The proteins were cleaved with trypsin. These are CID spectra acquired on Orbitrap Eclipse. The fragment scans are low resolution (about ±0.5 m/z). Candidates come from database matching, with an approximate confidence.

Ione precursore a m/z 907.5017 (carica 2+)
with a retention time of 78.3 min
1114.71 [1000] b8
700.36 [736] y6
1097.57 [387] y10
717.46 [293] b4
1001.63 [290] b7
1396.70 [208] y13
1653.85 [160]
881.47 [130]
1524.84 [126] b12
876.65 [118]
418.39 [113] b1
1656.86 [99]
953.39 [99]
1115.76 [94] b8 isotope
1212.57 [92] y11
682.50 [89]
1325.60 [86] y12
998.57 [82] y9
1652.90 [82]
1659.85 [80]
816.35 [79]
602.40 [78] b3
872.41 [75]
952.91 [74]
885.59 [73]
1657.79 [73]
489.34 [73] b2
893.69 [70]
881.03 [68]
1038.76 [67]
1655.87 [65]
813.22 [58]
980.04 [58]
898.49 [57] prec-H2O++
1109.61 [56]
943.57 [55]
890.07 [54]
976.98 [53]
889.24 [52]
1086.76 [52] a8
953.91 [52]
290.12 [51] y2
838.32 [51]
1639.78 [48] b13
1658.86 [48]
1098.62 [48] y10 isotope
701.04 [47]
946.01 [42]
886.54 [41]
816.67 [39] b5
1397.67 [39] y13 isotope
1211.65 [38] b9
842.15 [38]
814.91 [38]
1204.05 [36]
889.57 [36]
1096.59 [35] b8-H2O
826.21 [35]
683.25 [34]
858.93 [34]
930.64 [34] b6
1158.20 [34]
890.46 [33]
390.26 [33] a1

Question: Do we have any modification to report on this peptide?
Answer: Yes, namely a TMTpro tag on the N-terminus.

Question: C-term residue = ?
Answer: Residue: arginine (R).

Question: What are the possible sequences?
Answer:
* (tmtpro)-LALDVNALPPTDDR [secure, 99%]

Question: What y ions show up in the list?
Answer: y2, y6, y9, y10, y11, y12 and y13.

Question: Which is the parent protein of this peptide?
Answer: Lipid II isoglutaminyl synthase (glutamine-hydrolyzing) subunit GatD (gatD, A0A291Q1I9), residues 212 to 225.

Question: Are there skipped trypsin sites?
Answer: None were missed.